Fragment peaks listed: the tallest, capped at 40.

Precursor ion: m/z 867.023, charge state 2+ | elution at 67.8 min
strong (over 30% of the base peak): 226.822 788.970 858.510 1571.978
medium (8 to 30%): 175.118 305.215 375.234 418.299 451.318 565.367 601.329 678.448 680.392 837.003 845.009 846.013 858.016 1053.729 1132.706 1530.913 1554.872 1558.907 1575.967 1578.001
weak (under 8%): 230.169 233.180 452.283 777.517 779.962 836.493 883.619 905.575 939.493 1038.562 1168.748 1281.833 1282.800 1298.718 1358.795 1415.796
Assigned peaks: 175.118 -> y1+ +R, 375.234 -> y3+ +TV, 601.329 -> y5+ +PE, 418.299 -> b1+ +[+304.2071]-L, 565.367 -> b2+ +F, 678.448 -> b3+ +I, 777.517 -> b4+ +V, 905.575 -> b5+ +Q, 1132.706 -> b7+ +AR, 1358.795 -> b9+ +PE, 1558.907 -> b11+ +TV, 779.962 -> b11++, 939.493 -> y8-NH3+, 1038.562 -> y9-NH3+, 1298.718 -> y11-NH3+, 858.016 -> precursor-H2O++, 858.510 -> precursor-NH3++, 305.215 -> cleaved tag
Proposed peptide: [+304.2071]-LFIVQARPETVR (confidence 0.99)
Modified residues: a TMTpro tag on the N-terminus; Share of listed intensity explained: 42%; Residues the ladder does not order: A6-R7, P8-E9, T10-V11

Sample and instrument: Enzyme used for proteolysis: trypsin. Spectrometer: Orbitrap Fusion Lumos.